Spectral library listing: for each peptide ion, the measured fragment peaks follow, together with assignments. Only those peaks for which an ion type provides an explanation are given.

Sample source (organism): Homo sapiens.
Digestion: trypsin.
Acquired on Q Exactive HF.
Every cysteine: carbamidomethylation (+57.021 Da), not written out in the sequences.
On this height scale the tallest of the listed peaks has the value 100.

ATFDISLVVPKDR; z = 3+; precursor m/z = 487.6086
> 120.081	100 (Imm-F)
> 145.097	50 (a(2))
> 173.092	18 (b(2))
> 173.128	12 (int IS-CO)
> 175.119	56 (y(1))
> 201.123	47 (int IS)
> 226.154	11 (int PK)
> 263.101	10 (int FD)
> 515.296	83 (y(4))
> 614.359	45 (y(5))
> 713.431	56 (y(6))
> 826.508	19 (y(7))
> 913.538	44 (y(8))
Confidence: 0.99

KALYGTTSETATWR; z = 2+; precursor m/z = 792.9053
> 136.076	100 (Imm-Y)
> 175.119	10 (y(1))
> 182.128	13 (b(2)-H2O)
> 183.112	13 (b(2)-NH3)
> 200.140	22 (b(2))
> 295.212	11 (b(3)-H2O)
> 313.222	15 (b(3))
> 476.283	15 (b(4))
> 533.312	7 (b(5))
> 634.335	12 (y(5))
> 763.366	9 (y(6))
> 783.899	11 (prec-H2O++)
> 850.400	25 (y(7))
> 951.445	34 (y(8))
> 1052.483	26 (y(9))
> 1109.519	82 (y(10))
> 1272.592	75 (y(11))
> 1385.658	30 (y(12))
> 1456.709	9 (y(13))
Confidence: 0.99